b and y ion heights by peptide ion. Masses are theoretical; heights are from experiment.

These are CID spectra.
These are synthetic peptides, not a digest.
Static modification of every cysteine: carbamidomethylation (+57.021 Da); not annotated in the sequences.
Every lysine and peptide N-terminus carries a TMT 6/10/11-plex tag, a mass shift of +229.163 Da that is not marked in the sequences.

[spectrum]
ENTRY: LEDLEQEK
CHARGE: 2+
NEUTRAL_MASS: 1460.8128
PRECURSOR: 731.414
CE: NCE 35
| Peak m/z | relative abundance | label |
| ----- | ----- | ----- |
| 587.324 | 100 | b3 |
| 875.504 | 87 | y5 |
| 633.377 | 27 | y3 |
| 376.276 | 26 | y1 |
| 990.531 | 26 | y6 |
| 829.450 | 25 | b5 |
| 1086.552 | 24 | b7 |
| 472.297 | 21 | b2 |
| 1119.573 | 20 | y7 |
| 700.408 | 18 | b4 |
| 762.419 | 16 | y4 |
| 505.318 | 12 | y2 |
| 343.254 | 11 | b1 |
| 957.509 | 8 | b6 |

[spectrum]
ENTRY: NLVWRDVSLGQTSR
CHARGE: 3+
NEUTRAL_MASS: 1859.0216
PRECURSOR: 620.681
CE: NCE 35
| Peak m/z | relative abundance | label |
| ----- | ----- | ----- |
| 507.290 | 100 | b6 2+ |
| 600.340 | 93 | b8 2+ |
| 749.422 | 67 | b11 2+ |
| 556.366 | 59 | b3 |
| 843.462 | 43 | b13 2+ |
| 847.463 | 41 | y8 |
| 548.279 | 37 | y5 |
| 748.395 | 36 | y7 |
| 449.777 | 30 | b5 2+ |
| 799.946 | 29 | b12 2+ |
| 457.297 | 25 | b2 |
| 758.915 | 24 | y13 2+ |
| 962.490 | 21 | y9 |
| 685.393 | 20 | b10 2+ |
| 656.882 | 16 | b9 2+ |
| 661.363 | 16 | y6 |
| 702.373 | 14 | y12 2+ |
| 742.445 | 14 | b4 |
| 344.213 | 12 | b1 |
| 652.839 | 8 | y11 2+ |
| 491.257 | 5 | y4 |
| 262.151 | 4 | y2 |
| 363.199 | 4 | y3 |
| 559.799 | 4 | y10 2+ |
| 424.235 | 3 | y8 2+ |
| 1013.573 | 3 | b6 |
| 175.119 | 1 | y1 |
| 1369.779 | 1 | b10 |

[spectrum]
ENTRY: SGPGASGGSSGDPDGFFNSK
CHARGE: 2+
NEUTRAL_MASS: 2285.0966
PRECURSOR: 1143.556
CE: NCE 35
| Peak m/z | relative abundance | label |
| ----- | ----- | ----- |
| 928.509 | 100 | y6 |
| 1358.602 | 48 | b14 |
| 724.419 | 6 | y4 |
| 376.276 | 5 | y1 |
| 686.367 | 5 | b6 |
| 985.458 | 5 | y19 2+ |
| 1146.522 | 5 | b12 |
| 463.308 | 4 | y2 |
| 599.335 | 4 | b5 |
| 887.442 | 4 | b9 |
| 974.474 | 4 | b10 |
| 1031.495 | 4 | b11 |
| 528.298 | 3 | b4 |
| 577.351 | 3 | y3 |
| 800.410 | 3 | b8 |
| 1312.637 | 3 | y10 |
| 1600.744 | 3 | y14 |
| 1687.776 | 3 | y15 |
| 743.389 | 2 | b7 |
| 800.876 | 2 | y14 2+ |
| 871.488 | 2 | y5 |
| 956.947 | 2 | y18 2+ |
| 1043.536 | 2 | y7 |
| 1543.723 | 2 | y13 |
| 1562.692 | 2 | b16 |
| 1709.760 | 2 | b17 |
| 374.224 | 1 | b2 |
| 471.276 | 1 | b3 |
| 772.365 | 1 | y13 2+ |
| 1243.575 | 1 | b13 |
| 1486.701 | 1 | y12 |
| 1758.813 | 1 | y16 |

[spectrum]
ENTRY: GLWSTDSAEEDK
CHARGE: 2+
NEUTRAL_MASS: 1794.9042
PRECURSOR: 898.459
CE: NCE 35
| Peak m/z | relative abundance | label |
| ----- | ----- | ----- |
| 820.425 | 100 | y5 |
| 976.494 | 87 | b7 |
| 376.276 | 73 | y1 |
| 1420.643 | 46 | b11 |
| 889.462 | 40 | b6 |
| 673.387 | 33 | b4 |
| 1123.532 | 29 | y8 |
| 620.345 | 17 | y3 |
| 491.303 | 14 | y2 |
| 749.388 | 14 | y4 |
| 1176.573 | 14 | b9 |
| 1305.616 | 13 | b10 |
| 586.355 | 5 | b3 |
| 774.435 | 5 | b5 |
| 1047.531 | 4 | b8 |
| 698.825 | 3 | y10 2+ |
| 1210.564 | 3 | y9 |
| 755.367 | 2 | y11 2+ |
| 562.269 | 1 | y8 2+ |

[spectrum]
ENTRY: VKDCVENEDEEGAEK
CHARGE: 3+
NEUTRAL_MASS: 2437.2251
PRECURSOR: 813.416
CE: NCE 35
| Peak m/z | relative abundance | label |
| ----- | ----- | ----- |
| 774.392 | 100 | b9 2+ |
| 401.265 | 64 | b3 2+ |
| 903.435 | 55 | b11 2+ |
| 633.377 | 50 | y4 |
| 595.336 | 34 | b6 2+ |
| 891.462 | 30 | y6 |
| 652.358 | 25 | b7 2+ |
| 762.419 | 22 | y5 |
| 967.464 | 21 | b13 2+ |
| 1031.986 | 20 | b14 2+ |
| 716.879 | 19 | b8 2+ |
| 931.946 | 19 | b12 2+ |
| 838.914 | 18 | b10 2+ |
| 1006.489 | 18 | y7 |
| 376.276 | 17 | y1 |
| 505.318 | 17 | y2 |
| 801.523 | 16 | b3 |
| 576.355 | 11 | y3 |
| 481.281 | 9 | b4 2+ |
| 1249.575 | 9 | y9 |
| 1637.716 | 9 | y12 |
| 530.815 | 8 | b5 2+ |
| 1055.504 | 8 | y14 2+ |
| 1135.532 | 6 | y8 |
| 329.239 | 4 | b1 |
| 1189.665 | 4 | b6 |
| 343.752 | 3 | b2 2+ |
| 1060.623 | 3 | b5 |
| 1378.617 | 3 | y10 |
| 686.497 | 2 | b2 |
| 1547.778 | 2 | b9 |
| 961.554 | 1 | b4 |
| 1477.686 | 1 | y11 |

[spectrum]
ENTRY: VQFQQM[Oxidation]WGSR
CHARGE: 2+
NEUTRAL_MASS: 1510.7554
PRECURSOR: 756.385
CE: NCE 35
| Peak m/z | relative abundance | label |
| ----- | ----- | ----- |
| 1183.531 | 100 | y9 |
| 329.239 | 94 | b1 |
| 732.424 | 81 | b4 |
| 457.297 | 77 | b2 |
| 860.483 | 70 | b5 |
| 1055.473 | 48 | y8 |
| 1007.518 | 47 | b6 |
| 505.252 | 45 | y4 |
| 604.366 | 42 | b3 |
| 1193.598 | 30 | b7 |
| 908.404 | 20 | y7 |
| 652.287 | 19 | y5 |
| 1337.651 | 17 | b9 |
| 780.346 | 14 | y6 |
| 319.172 | 12 | y3 |
| 1250.619 | 12 | b8 |
| 262.151 | 3 | y2 |
| 592.269 | 3 | y9 2+ |
| 454.706 | 2 | y7 2+ |

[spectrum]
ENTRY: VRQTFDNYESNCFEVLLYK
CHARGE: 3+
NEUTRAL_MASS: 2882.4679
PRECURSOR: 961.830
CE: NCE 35
| Peak m/z | relative abundance | label |
| ----- | ----- | ----- |
| 1116.533 | 100 | b16 2+ |
| 1059.991 | 56 | b15 2+ |
| 1010.457 | 51 | b14 2+ |
| 652.423 | 48 | y3 |
| 765.507 | 48 | y4 |
| 539.339 | 46 | y2 |
| 1173.075 | 41 | b17 2+ |
| 1254.607 | 28 | b18 2+ |
| 488.774 | 22 | b6 2+ |
| 864.576 | 21 | y5 |
| 1253.648 | 21 | b8 |
| 376.276 | 20 | y1 |
| 691.849 | 20 | b9 2+ |
| 872.402 | 18 | b12 2+ |
| 993.618 | 15 | y6 |
| 945.936 | 13 | b13 2+ |
| 976.541 | 12 | b6 |
| 1140.687 | 11 | y7 |
| 792.386 | 7 | b11 2+ |
| 1907.941 | 7 | y13 |
| 1011.988 | 6 | y14 2+ |
| 735.365 | 5 | b10 2+ |
| 1382.690 | 5 | b9 |
| 1501.792 | 5 | y10 |
| 627.327 | 4 | b8 2+ |
| 861.514 | 4 | b5 |
| 897.453 | 4 | y12 2+ |
| 1300.717 | 4 | y8 |
| 545.796 | 3 | b7 2+ |
| 1414.760 | 3 | y9 |
| 1583.765 | 3 | b11 |
| 485.340 | 2 | b2 |
| 613.398 | 2 | b3 |
| 1090.584 | 2 | b7 |
| 1278.125 | 2 | y18 2+ |
| 1469.722 | 2 | b10 |
| 431.261 | 1 | b5 2+ |
| 714.446 | 1 | b4 |
| 1136.046 | 1 | y16 2+ |
| 1890.864 | 1 | b13 |